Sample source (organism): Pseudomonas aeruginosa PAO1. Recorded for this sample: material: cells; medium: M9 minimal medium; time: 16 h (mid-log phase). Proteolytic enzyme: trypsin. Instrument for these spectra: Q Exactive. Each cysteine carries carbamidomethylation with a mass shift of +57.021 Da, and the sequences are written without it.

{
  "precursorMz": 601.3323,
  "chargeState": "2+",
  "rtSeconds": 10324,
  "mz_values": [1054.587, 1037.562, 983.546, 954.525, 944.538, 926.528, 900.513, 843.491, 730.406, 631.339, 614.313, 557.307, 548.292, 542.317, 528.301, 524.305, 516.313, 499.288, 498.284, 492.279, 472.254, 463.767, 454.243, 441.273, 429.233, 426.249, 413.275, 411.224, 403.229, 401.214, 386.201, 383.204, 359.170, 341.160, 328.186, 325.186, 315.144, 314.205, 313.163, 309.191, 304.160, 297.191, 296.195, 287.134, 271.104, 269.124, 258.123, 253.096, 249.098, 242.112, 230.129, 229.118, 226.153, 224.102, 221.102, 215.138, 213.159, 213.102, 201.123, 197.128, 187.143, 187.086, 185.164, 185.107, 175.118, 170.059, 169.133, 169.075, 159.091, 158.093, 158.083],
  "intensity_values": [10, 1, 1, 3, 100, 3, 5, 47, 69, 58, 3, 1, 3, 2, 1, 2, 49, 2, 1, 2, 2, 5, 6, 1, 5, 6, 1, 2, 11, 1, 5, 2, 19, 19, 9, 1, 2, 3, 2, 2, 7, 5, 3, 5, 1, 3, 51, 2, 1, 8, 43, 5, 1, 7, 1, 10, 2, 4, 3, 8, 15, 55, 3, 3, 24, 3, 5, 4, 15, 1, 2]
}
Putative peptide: AWTLVDIVER, 0.99
Modified residues: none
Theoretical neutral mass: 1200.6503 Da
Error: -0.2 ppm
Bonds covered: 8 of 9
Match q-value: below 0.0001
Taxon: Pseudomonas aeruginosa
Neutral mass: 1200.650 Da
Identified fragments: y1-NH3 = 158.09, imm. W = 159.09, y1 = 175.12, int(LV-CO) = 185.16, int(TL-CO) = 187.14, int(TL-H2O) = 197.13, int(DI-CO) = 201.12, int(LV) = 213.16, int(TL) = 215.14, int(DI) = 229.12, a2 = 230.13, b2 = 258.12, y2-NH3 = 287.13, int(TLV-H2O) = 296.20, y2 = 304.16, int(TLV) = 314.21, int(LVD) = 328.19, b3-H2O = 341.16, b3 = 359.17, int(WTL-H2O) = 383.20, y3-NH3 = 386.20, int(WTL) = 401.21, y3 = 403.23, int(TLVD) = 429.23, b4-H2O = 454.24, y8-H2O 2+ = 463.77, b4 = 472.25, y4-NH3 = 499.29, y4 = 516.31, y5-NH3 = 614.31, y5 = 631.34, y6 = 730.41, y7 = 843.49, y8-H2O = 926.53, y8 = 944.54